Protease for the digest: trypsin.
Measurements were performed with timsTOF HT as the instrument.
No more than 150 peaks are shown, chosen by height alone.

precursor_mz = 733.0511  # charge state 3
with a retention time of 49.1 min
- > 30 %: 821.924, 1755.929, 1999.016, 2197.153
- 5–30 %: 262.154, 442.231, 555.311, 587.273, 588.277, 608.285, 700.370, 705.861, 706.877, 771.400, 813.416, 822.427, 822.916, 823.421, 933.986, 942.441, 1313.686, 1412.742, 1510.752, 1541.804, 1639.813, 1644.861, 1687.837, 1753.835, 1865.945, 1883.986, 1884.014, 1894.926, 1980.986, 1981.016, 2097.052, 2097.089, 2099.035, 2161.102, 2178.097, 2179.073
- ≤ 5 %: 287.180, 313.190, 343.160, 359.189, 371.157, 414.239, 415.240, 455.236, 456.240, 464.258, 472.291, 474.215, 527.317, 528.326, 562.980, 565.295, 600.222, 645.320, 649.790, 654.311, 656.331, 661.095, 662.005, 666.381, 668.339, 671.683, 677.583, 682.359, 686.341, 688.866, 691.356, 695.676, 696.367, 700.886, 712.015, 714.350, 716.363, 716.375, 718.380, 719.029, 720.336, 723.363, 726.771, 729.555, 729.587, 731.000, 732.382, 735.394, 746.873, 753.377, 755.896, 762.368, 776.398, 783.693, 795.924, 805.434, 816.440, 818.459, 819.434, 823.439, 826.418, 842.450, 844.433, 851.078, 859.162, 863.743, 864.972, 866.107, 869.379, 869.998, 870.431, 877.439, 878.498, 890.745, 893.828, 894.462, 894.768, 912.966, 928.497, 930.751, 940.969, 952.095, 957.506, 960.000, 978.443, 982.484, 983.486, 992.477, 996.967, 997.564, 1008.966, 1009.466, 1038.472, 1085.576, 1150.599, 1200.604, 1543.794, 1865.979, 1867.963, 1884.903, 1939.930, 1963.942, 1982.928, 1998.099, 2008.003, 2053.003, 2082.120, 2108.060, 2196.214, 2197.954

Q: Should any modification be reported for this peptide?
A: No.

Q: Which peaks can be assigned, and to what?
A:
  262.154 y2
  716.363 y6
  844.433 y7
  957.506 y8
  1085.576 y9
  1200.604 y10
  1313.686 y11
  1412.742 y12
  706.877 y12^2
  1541.804 y13
  771.400 y13^2
  821.924 y14^2
  1755.929 y15
  1883.986 y16
  1999.016 y17
  442.231 b4
  555.311 b5
  997.564 b9
  805.434 b14^2
  826.418 y7-H2O
  813.416 y14-NH3^2
  1865.979 y16-H2O
  933.986 y16-NH3^2
  1980.986 y17-H2O
  960.000 b17-NH3^2
  414.239 a4
  527.317 a5
  2197.153 precursor
  343.160 internal-VDQ
  822.427 y14^2 13C

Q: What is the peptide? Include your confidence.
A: VVDQITEVIDQIQKNPDSR, very strong, 99%

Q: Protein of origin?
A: Thymidylate synthase (thyA, A0A3M7L9M7), residues 108 to 126.

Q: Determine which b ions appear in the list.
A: b4, b5, b9 and b14.